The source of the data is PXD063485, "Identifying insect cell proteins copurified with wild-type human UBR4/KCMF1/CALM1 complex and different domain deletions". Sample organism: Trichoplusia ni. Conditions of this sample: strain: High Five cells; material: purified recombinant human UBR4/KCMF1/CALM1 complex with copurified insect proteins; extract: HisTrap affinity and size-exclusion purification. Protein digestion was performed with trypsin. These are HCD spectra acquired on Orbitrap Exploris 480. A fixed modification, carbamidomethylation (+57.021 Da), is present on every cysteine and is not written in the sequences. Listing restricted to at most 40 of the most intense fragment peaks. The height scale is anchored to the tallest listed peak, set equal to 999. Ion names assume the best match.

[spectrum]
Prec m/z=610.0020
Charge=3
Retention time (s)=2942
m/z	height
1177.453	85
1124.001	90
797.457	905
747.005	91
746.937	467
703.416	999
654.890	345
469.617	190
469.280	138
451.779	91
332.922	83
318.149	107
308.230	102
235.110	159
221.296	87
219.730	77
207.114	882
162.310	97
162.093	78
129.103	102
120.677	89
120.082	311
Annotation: 654.89 y11++, 703.42 y12++ +P, 746.94 y13++ +S, 797.46 y14++ +T, 235.11 b2 +SF, 318.15 b3-H2O, 207.11 a2, 120.08 imm F
Plausible peptides:
* SFTSPPPREVLLEISR (0.90)
Precursor mass error: -2.7 ppm
Intensity explained: 75%
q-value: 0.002
Protein match: Transcription initiation factor TFIID subunit 9 (LOC113503672, A0A7E5WMD9)
Taxon: Trichoplusia ni
Observed mass: 1826.984 Da
Order not fixed by the main ion series: S1-F2, P6-R16